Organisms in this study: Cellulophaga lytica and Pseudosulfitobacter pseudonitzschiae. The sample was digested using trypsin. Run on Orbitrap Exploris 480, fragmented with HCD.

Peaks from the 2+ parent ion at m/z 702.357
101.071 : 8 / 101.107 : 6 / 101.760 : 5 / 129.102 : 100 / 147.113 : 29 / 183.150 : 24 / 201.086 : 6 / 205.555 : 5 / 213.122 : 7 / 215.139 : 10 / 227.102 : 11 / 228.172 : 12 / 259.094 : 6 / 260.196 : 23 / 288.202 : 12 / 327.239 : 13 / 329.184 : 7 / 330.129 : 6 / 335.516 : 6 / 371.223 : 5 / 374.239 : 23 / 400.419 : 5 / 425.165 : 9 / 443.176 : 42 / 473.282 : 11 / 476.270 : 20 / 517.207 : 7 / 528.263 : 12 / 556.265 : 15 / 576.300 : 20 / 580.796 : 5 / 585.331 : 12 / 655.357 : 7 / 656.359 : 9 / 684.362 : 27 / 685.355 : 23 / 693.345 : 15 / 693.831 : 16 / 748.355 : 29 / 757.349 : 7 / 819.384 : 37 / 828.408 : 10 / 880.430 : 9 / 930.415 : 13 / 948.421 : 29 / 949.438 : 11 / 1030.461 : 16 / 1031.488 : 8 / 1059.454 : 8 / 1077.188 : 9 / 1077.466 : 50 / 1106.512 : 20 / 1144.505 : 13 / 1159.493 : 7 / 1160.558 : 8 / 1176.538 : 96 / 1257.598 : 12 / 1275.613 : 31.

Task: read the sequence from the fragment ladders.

From precursor m/z 702.357 and charge 2+, the neutral mass comes to 1402.699 Da.

Reading from the C-terminal end, the y series starts at water plus a proton (19.018):
y1 147.113: +128.095 = K
y2 260.196: +113.083 = L/I
y3 374.239: +114.043 = N
y5 576.300: +202.061 = tentatively A + M, or C + V, or D + S, order unknown
y7 748.355: +172.055 = tentatively D + G, order unknown
y8 819.384: +71.029 = A
y9 948.421: +129.037 = E
y10 1077.466: +129.045 = E
y11 1176.538: +99.072 = V
y12 1275.613: +99.075 = V
From the last y ion to the intact peptide (MH+): 128.09 = K

b series, N-terminal residue first, counted from a proton (1.007):
b2 228.172: +227.165 = tentatively K + V, order unknown
b3 327.239: +99.067 = V
b5 585.331: +258.092 = maybe E + E
b6 656.359: +71.028 = A
b8 828.408: +172.049 = tentatively D + G, order unknown
b10 1030.461: +202.053 = tentatively D + S, order unknown
b11 1144.505: +114.044 = N
b12 1257.598: +113.093 = L/I
From the last b ion to the whole peptide (MH+ - H2O): 128.10 = K

Sequence with mass gaps: KVVEEA[172.049 Da][202.053 Da]NLK. I and L are not distinguished.

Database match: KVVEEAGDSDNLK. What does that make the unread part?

172.049: GD, 172.048 by calculation
202.053: SD, 202.059 by calculation
Total: 1402.694 Da calculated, 1402.699 Da from the precursor.

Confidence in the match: 99%
Matched peaks: 101.107: a1, 129.102: y1-H2O, 147.113: y1, 201.086: int. EA, 228.172: b2, 259.094: int. EE, 260.196: y2, 327.239: b3, 330.129: int. EEA, 374.239: y3, 576.300: y5, 585.331: b5, 656.359: b6, 693.345: p-H2O 2+, 693.831: p-NH3 2+, 748.355: y7, 819.384: y8, 828.408: b8, 930.415: y9-H2O, 948.421: y9, 1030.461: b10, 1059.454: y10-H2O, 1077.466: y10, 1144.505: b11, 1159.493: y11-NH3, 1176.538: y11, 1257.598: b12, 1275.613: y12